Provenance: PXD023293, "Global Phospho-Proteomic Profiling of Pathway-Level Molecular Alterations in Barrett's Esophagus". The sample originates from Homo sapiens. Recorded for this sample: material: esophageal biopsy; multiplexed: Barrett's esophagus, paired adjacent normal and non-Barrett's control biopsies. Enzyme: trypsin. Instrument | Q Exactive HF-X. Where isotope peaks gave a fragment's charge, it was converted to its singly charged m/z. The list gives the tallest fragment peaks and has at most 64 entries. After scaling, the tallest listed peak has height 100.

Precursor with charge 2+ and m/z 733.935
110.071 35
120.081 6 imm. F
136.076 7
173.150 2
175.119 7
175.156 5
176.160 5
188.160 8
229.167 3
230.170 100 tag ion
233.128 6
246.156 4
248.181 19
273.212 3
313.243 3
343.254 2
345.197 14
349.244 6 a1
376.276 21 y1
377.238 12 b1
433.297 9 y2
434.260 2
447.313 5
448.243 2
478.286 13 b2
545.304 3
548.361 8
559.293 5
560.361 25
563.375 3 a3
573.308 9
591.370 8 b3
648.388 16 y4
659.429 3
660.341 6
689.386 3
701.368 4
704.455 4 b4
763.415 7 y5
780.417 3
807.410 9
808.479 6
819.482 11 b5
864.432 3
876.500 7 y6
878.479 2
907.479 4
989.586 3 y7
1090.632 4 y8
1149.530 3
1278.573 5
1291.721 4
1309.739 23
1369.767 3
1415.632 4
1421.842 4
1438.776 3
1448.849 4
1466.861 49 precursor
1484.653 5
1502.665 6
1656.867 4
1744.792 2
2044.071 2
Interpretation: [+229.1629]-FTILDSQGK[+229.1629] (high)
Modifications: a TMT 6/10/11-plex tag on the N-terminus and a TMT 6/10/11-plex tag on K9; Molecular formula: C61[13C]8H113N13[15N]2O19; Theoretical neutral mass: 1465.8546 Da; Share of listed intensity explained: 49%; Bonds covered: 7 of 8; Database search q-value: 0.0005; Protein match: UDP-glucose:glycoprotein glucosyltransferase 1 (UGGT1, Q9NYU2); Protein's organism: Homo sapiens; Observed mass: 1465.855 Da; Stretches of unproven order: S6-Q7